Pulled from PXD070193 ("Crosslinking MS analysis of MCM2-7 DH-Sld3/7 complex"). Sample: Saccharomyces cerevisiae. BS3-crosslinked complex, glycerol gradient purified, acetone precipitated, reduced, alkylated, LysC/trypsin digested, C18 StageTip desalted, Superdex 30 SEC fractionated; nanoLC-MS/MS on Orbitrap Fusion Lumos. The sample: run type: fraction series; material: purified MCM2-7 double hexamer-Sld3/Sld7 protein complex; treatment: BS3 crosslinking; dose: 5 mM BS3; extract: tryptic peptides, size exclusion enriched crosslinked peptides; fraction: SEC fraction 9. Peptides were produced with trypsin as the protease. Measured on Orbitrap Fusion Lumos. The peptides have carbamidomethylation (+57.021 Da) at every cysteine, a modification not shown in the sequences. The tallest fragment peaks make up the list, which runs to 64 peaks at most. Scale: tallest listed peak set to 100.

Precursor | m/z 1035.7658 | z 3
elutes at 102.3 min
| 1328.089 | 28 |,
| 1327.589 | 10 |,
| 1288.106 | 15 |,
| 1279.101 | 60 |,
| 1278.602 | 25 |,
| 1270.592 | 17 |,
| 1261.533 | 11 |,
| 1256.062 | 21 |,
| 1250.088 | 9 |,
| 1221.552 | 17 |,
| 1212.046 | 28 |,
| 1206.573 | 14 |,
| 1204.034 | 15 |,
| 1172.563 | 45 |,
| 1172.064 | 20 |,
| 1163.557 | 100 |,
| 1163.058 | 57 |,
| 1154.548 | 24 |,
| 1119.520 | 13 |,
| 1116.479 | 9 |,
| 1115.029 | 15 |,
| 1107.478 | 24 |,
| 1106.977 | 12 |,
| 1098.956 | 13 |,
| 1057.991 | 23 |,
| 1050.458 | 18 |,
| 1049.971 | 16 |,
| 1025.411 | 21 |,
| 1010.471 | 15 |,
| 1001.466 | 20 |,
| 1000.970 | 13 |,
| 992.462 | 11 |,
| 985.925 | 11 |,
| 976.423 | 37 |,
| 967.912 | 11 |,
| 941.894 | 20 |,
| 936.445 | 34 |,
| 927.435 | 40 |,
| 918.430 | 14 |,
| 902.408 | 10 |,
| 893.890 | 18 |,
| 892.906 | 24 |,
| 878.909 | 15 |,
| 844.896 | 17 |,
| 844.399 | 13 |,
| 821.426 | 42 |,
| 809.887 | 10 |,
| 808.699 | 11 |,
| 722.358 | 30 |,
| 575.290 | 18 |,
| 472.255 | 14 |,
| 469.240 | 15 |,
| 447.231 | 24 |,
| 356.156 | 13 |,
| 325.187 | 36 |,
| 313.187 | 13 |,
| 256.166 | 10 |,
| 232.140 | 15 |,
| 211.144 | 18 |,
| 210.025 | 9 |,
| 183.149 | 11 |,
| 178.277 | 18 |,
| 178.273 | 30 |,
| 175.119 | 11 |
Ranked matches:
1. AAIGSSPLNFPS(ph)S(ph)SQRQNS(ph)DVFQSQGR [65%]
2. AAIGSSPLNFPS(ph)S(ph)S(ph)QRQNSDVFQSQGR [5%]
3. AAIGSS(ph)PLNFPS(ph)SSQRQNS(ph)DVFQSQGR [5%]
4. AAIGSS(ph)PLNFPSS(ph)SQRQNS(ph)DVFQSQGR [5%]
Species: Saccharomyces cerevisiae
Fragment matches under the best match:
821.426 y_7
325.187 int PLN
936.445 y_8
722.358 y_6
447.231 y_4
1025.411 y_17-98^2+
575.290 y_5
469.240 b_6-18
232.140 y_2
472.255 int PLNF
1119.520 y_10-98
313.187 b_4
1098.956 y_18-98^2+
175.119 y_1
809.887 y_14-98^2+
256.166 b_3